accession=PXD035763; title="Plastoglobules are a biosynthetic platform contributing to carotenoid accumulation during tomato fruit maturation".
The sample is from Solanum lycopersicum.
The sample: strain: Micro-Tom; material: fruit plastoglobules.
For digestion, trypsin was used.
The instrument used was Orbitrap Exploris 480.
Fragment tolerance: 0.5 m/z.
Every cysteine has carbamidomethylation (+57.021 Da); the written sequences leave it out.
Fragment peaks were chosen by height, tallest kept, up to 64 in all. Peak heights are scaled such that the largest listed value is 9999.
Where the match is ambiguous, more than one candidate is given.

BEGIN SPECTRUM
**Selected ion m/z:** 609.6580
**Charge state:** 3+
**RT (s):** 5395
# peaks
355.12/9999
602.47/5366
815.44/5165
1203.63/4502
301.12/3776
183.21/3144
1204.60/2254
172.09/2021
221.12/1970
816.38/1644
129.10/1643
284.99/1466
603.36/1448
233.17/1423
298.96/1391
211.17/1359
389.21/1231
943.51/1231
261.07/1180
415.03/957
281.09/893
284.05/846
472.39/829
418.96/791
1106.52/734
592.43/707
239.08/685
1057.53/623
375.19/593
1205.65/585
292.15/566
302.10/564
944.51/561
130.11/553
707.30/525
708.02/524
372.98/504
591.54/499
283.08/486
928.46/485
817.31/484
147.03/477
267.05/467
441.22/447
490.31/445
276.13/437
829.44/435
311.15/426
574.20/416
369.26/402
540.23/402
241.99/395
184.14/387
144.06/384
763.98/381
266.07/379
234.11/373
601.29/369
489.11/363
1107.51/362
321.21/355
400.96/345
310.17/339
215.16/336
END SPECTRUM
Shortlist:
- NGEIPIPYKPDIDVEK (high, 99%)
Modifications: none; Formula: C83H131N19O27; Theoretical neutral mass: 1825.9462 Da; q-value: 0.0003; Organism: Solanum lycopersicum; Measured neutral mass: 1825.952 Da
Peak identities: 129.10 y_1-H2O; 144.06 a_2; 147.03 y_1; 172.09 b_2; 276.13 y_2; 283.08 b_3-H2O; 284.05 b_3-NH3; 301.12 b_3; 375.19 y_3; 472.39 y_8++; 490.31 y_4; 602.47 y_10++; 603.36 y_5; 707.30 y_12++; 763.98 y_13++; 815.44 y_7; 816.38 y_7 isotope; 943.51 y_8; 944.51 y_8 isotope; 1106.52 y_9; 1107.51 y_9 isotope; 1203.63 y_10; 1204.60 y_10 isotope